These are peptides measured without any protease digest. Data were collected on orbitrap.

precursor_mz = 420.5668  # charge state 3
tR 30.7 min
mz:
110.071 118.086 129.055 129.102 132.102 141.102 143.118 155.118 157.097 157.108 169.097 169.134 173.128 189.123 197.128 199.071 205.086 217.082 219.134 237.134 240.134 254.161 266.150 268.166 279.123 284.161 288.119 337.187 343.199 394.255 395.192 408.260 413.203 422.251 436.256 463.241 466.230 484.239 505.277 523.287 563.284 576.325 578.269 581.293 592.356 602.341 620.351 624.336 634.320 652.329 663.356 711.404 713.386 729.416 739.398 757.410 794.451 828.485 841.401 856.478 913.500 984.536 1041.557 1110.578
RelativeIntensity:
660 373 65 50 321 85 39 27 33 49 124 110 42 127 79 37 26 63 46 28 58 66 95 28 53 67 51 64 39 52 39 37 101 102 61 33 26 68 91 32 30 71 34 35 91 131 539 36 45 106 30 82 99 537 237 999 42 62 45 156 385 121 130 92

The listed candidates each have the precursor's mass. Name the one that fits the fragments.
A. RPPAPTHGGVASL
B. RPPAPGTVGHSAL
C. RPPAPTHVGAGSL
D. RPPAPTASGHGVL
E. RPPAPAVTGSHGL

Result: C, RPPAPTHVGAGSL.

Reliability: confident
What each peak is:
mz,ion
132.102,y(1)
219.134,y(2)
254.161,b(2)
422.251,b(4)
620.351,b(6)
757.410,b(7)
856.478,b(8)
913.500,b(9)
984.536,b(10)
1041.557,b(11)
237.134,b(2)-NH3
602.341,b(6)-H2O
739.398,b(7)-H2O
1110.578,b(12)-H2O
394.255,a(4)
592.356,a(6)
729.416,a(7)
828.485,a(8)
129.102,internal VG-CO
141.102,internal PA-CO
157.097,internal VG
169.097,internal PA
266.150,internal PPA
110.071,Imm-H